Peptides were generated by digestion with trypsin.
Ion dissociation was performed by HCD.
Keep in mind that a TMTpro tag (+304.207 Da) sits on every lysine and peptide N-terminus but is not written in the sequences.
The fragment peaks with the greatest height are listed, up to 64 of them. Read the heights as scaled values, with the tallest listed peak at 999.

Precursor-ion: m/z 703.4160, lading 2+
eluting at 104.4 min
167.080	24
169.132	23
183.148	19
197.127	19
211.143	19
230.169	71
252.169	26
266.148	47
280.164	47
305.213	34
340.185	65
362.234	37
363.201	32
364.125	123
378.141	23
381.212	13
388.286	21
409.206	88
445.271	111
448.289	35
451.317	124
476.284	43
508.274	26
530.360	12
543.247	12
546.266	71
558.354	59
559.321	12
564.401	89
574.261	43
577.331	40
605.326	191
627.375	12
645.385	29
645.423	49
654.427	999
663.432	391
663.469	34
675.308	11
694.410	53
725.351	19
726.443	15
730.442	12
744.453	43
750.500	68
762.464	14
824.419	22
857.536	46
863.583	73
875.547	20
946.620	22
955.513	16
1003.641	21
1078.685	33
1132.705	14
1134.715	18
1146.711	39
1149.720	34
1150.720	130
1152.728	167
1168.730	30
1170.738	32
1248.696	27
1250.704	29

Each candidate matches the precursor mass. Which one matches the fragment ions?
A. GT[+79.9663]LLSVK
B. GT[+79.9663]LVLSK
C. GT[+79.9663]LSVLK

C - GT[+79.9663]LSVLK. b and y ions matched to peaks: 6 for A, 6 for B and 8 for C.

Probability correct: 99%
Ion assignments:
m/z 305.213: cleaved tag
m/z 362.234: b1
m/z 445.271: b2-H3PO4
m/z 451.317: y1
m/z 543.247: b2
m/z 558.354: b3-H3PO4
m/z 564.401: y2
m/z 645.385: b4-H3PO4
m/z 654.427: parent-H3PO4++
m/z 663.469: y3
m/z 694.410: parent-H2O++
m/z 725.351: b4-H2O
m/z 744.453: b5-H3PO4
m/z 750.500: y4
m/z 824.419: b5-H2O
m/z 857.536: b6-H3PO4
m/z 863.583: y5
m/z 946.620: y6-H3PO4
m/z 955.513: b6